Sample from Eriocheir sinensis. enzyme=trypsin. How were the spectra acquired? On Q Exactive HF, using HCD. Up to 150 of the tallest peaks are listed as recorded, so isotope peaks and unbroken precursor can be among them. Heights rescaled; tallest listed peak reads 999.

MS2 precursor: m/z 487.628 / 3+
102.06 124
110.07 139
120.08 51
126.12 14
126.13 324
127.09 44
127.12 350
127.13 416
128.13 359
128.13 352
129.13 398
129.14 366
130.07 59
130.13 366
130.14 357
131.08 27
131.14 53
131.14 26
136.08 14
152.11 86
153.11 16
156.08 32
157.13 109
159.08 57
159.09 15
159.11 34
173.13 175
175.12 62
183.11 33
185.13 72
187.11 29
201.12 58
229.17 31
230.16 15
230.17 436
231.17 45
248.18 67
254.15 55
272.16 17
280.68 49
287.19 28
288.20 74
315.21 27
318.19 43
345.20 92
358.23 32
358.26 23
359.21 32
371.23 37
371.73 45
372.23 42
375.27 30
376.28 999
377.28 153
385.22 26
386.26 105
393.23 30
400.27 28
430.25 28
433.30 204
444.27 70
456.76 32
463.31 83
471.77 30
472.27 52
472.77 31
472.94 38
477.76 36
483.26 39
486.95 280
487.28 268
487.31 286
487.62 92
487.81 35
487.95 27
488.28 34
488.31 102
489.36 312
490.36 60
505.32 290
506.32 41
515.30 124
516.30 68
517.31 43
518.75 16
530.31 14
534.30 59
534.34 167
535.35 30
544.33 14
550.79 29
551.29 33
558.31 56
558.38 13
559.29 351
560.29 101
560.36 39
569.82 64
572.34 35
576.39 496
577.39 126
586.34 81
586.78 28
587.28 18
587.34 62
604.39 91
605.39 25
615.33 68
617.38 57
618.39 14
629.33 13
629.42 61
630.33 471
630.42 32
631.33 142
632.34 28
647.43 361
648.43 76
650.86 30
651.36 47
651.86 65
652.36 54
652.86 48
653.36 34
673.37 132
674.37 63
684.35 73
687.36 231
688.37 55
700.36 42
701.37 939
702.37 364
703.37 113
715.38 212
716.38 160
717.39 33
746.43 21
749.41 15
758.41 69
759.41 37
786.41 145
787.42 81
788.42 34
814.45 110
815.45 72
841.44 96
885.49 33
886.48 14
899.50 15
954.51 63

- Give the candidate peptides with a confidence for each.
  (tmt)-DVN(deam)AAIASIK(tmt)
Match confidence: very high, 99%

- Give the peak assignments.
  reporter (126.12) | reporter (126.13) | reporter (127.12) | reporter (127.13) | reporter (128.13) | reporter (128.13) | reporter (129.13) | reporter (129.14) | reporter (130.13) | reporter (130.14) | internal-AS-CO (131.08) | reporter (131.14) | reporter (131.14) | internal-AI-CO (157.13) | internal-AS (159.08) | internal-SI-CO (173.13) | internal-SI-H2O (183.11) | internal-AI (185.13) | internal-SI (201.12) | cleaved tag (230.17) | cleaved tag iso1 (231.17) | internal-IAS-H2O (254.15) | internal-IAS (272.16) | y(4)-H2O²⁺ (315.21) | b(1) (345.20) | y(1)-H2O (358.26) | y(1) (376.28) | y(1) iso1 (377.28) | b(2) (444.27) | y(2) (489.36) | y(2) iso1 (490.36) | y(3)-H2O (558.38) | b(3) (559.29) | b(3) iso1 (560.29) | y(3) (576.39) | y(3) iso1 (577.39) | y(4)-H2O (629.42) | b(4) (630.33) | y(4)-H2O iso1 (630.42) | b(4) iso1 (631.33) | b(4) iso2 (632.34) | y(4) (647.43) | y(4) iso1 (648.43) | a(5) (673.37) | a(5) iso1 (674.37) | b(5) (701.37) | b(5) iso1 (702.37) | b(5) iso2 (703.37) | b(6) (814.45) | b(6) iso1 (815.45) | b(7) (885.49) | b(8)-H2O (954.51)